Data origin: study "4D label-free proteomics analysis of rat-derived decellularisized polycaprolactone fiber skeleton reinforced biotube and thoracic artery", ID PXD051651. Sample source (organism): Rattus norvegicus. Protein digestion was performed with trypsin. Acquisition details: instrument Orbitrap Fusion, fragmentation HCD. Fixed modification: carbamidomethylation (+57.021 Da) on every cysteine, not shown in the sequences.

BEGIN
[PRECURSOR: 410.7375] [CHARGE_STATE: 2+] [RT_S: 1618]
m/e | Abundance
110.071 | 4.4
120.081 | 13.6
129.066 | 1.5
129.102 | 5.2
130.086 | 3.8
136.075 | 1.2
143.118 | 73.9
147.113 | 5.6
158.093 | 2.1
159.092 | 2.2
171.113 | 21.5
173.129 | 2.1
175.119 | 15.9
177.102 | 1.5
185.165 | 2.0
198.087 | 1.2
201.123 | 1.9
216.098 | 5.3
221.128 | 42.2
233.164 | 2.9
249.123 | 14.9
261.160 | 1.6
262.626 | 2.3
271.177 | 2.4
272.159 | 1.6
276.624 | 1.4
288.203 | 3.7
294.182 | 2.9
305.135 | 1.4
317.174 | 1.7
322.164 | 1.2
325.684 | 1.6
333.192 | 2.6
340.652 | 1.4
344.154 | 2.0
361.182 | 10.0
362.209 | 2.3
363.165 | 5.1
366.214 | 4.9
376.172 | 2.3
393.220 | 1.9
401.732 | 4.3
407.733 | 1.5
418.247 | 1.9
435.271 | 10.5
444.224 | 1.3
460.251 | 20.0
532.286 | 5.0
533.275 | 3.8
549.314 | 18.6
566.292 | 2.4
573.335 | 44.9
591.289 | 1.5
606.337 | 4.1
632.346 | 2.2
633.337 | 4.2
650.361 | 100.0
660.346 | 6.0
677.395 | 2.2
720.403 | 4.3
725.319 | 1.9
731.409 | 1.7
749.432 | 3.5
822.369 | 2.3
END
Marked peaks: 175.119 y1; 288.203 y2; 435.271 y3; 549.314 y4; 650.361 y5; 325.684 y5++; 749.432 y6; 171.113 b2; 272.159 b3; 533.275 b5; 158.093 y1-NH3; 271.177 y2-NH3; 418.247 y3-NH3; 532.286 y4-NH3; 632.346 y5-H2O; 633.337 y5-NH3; 317.174 y5-NH3++; 366.214 y6-H2O++; 143.118 a2; 401.732 prec-H2O++; 173.129 internal VT-CO; 198.087 internal TN-H2O; 201.123 internal VT; 216.098 internal TN; 233.164 internal FI-CO; 261.160 internal FI; 363.165 internal TNF; 120.081 imm F
Interpretation: AVTNFIR (0.99)
Monoisotopic mass: 819.4603 Da | Precursor error: +0.2 ppm | Bond coverage: 6 of 6 | Protein's organism: Rattus norvegicus | Precursor neutral mass: 819.460 Da